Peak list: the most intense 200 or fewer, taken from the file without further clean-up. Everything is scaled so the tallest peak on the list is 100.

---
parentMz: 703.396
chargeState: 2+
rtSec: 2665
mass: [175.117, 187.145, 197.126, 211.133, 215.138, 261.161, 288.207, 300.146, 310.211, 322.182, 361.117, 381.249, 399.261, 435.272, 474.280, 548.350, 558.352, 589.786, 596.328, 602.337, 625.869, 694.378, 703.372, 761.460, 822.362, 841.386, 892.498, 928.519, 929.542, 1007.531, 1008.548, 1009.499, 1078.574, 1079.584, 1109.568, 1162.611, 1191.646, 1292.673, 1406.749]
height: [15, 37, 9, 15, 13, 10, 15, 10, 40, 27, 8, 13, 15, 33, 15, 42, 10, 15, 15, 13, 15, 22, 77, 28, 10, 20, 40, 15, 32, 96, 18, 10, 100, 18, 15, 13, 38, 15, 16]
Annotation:
175.117 y1
187.145 a2
197.126 b2-H2O
215.138 b2
310.211 b3-H2O
322.182 y2
361.117 internal DMN
381.249 b4-H2O
399.261 b4
435.272 y3
548.350 y4
596.328 y10^2
694.378 parent-H2O^2
761.460 y6
892.498 y7
1007.531 y8
1078.574 y9
1079.584 y9 iso1
1191.646 y10
1292.673 y11
Peptide call: LTLADMNVLLFR (confidence 0.99)
Chemical formula: C64H108N16O17S | Calculated mass: 1404.7799 Da | Bonds covered: 10 of 11 | Protein's organism: Dicentrarchus labrax | Stretches of unproven order: N7-V8

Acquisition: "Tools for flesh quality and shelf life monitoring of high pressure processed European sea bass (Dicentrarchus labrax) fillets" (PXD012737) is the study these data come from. The sample was taken from Dicentrarchus labrax. Experimental condition: run type: pooled QC. Digestion enzyme: trypsin. The measurements were made on TripleTOF 5600.